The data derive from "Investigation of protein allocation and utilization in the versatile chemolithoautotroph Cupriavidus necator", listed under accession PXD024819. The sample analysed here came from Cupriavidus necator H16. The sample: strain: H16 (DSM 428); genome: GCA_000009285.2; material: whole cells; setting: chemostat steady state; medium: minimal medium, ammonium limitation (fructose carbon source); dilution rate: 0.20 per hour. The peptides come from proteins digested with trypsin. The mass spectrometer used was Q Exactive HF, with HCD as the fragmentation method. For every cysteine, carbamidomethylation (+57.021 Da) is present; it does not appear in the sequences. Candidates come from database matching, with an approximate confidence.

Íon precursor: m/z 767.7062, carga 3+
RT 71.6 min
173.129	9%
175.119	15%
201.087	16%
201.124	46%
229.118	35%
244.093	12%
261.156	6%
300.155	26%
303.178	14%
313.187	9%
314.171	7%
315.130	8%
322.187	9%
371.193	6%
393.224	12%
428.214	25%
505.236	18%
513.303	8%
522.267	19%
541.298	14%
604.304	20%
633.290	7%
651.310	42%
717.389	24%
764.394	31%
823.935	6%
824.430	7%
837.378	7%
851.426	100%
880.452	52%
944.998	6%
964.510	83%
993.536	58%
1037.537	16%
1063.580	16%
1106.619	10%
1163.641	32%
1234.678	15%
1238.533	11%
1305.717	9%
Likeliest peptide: EALW[+3.9949]EGFSADQVLSLEEAFR
Probability: 0.85
Alternative assignments: something unlisted (0.15)
Calculated mass: 2300.0961 Da; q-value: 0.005; Source protein: DUF1488 domain-containing protein (H16_A1365, Q0KBX0); Location: 36-55; Protein's organism: Cupriavidus necator; Order taken from the database: E1-A2, W4-E5, G6-F7, S8-Q11
Assigned peaks: 175.12 y1, 322.19 y2, 393.22 y3, 522.27 y4, 651.31 y5, 764.39 y6, 851.43 y7, 964.51 y8, 1063.58 y9, 201.09 b2, 314.17 b3, 633.29 b5, 837.38 b7, 1238.53 b11, 505.24 y4-NH3, 173.13 LS-CO internal, 201.12 LS internal, 244.09 DQ internal, 315.13 ADQ internal